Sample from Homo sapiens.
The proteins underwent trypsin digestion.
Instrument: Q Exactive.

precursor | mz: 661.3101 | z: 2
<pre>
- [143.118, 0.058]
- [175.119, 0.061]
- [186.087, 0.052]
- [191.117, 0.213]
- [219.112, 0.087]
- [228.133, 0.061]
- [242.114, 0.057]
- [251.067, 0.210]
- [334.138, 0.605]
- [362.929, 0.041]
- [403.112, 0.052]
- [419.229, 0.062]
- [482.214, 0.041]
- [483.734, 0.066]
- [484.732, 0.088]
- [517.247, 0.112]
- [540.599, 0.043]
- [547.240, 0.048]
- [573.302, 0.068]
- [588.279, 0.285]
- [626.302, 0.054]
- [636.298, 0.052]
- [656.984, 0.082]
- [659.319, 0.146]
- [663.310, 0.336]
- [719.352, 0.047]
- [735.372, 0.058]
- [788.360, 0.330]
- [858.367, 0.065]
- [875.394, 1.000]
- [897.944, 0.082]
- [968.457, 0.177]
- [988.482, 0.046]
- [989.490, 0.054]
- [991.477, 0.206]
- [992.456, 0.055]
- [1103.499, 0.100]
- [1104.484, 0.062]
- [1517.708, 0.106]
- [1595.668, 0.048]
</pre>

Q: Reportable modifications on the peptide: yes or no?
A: None to report.

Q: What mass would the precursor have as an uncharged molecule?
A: 1320.606 Da [(m/z − 1.00728) × 2].

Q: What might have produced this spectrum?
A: FADLSEAANRNN
Probability: 0.99
Also possible: -

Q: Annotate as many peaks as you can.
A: 186.087 [int. AN], 191.117 [a(2)], 219.112 [b(2)], 334.138 [b(3)], 517.247 [y(4)], 588.279 [y(5)], 659.319 [y(6)], 788.360 [y(7)], 858.367 [y(8)-NH3], 875.394 [y(8)], 988.482 [y(9)], 989.490 [y(9) iso1], 1103.499 [y(10)]